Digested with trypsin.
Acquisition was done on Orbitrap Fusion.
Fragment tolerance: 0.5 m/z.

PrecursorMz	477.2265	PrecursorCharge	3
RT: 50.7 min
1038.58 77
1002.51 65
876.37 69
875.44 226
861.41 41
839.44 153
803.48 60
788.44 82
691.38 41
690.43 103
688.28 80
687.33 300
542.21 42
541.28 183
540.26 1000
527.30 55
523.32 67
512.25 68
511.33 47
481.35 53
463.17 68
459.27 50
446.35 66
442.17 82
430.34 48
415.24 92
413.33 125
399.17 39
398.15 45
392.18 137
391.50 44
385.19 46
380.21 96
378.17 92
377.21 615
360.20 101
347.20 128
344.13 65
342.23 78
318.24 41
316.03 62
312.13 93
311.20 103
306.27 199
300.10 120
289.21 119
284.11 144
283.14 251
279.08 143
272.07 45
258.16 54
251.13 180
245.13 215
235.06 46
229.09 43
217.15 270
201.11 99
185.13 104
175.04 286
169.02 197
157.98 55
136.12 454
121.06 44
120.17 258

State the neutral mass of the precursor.
Using (m/z − 1.00728) × 3, the mass is 1428.658 Da.

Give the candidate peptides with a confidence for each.
IMFYSTFYAMR (99%)

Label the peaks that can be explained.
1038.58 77 [y8+]
1002.51 65 [?]
876.37 69 [y7+ isotope]
875.44 226 [y7+]
861.41 41 [?]
839.44 153 [?]
803.48 60 [?]
788.44 82 [y6+]
691.38 41 [?]
690.43 103 [?]
688.28 80 [y5+ isotope]
687.33 300 [y5+]
542.21 42 [?]
541.28 183 [y4+ isotope]
540.26 1000 [y4+]
527.30 55 [?]
523.32 67 [y4-NH3+]
512.25 68 [?]
511.33 47 [?]
481.35 53 [?]
463.17 68 [?]
459.27 50 [?]
446.35 66 [?]
442.17 82 [?]
430.34 48 [?]
415.24 92 [?]
413.33 125 [?]
399.17 39 [?]
398.15 45 [?]
392.18 137 [b3+]
391.50 44 [?]
385.19 46 [?]
380.21 96 [?]
378.17 92 [y3+ isotope]
377.21 615 [y3+]
360.20 101 [y3-NH3+]
347.20 128 [?]
344.13 65 [y5++]
342.23 78 [?]
318.24 41 [?]
316.03 62 [?]
312.13 93 [?]
311.20 103 [?]
306.27 199 [y2+]
300.10 120 [?]
289.21 119 [y2-NH3+]
284.11 144 [?]
283.14 251 [?]
279.08 143 [?]
272.07 45 [?]
258.16 54 [?]
251.13 180 [?]
245.13 215 [b2+]
235.06 46 [?]
229.09 43 [?]
217.15 270 [a2+]
201.11 99 [?]
185.13 104 [?]
175.04 286 [y1+]
169.02 197 [?]
157.98 55 [?]
136.12 454 [Y immonium]
121.06 44 [?]
120.17 258 [F immonium]

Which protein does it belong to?
Protein DUF642 L-GALACTONO-1,4-LACTONE-RESPONSIVE GENE 2 (DGR2, Q94F20), residues 336 to 346; the same sequence is also encoded elsewhere (other genes: 1).

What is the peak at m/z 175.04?
The ion observed at m/z 175.04 is y1+. It represents the last residue (R), charge 1+.

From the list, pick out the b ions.
b2 and b3.

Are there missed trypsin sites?
None.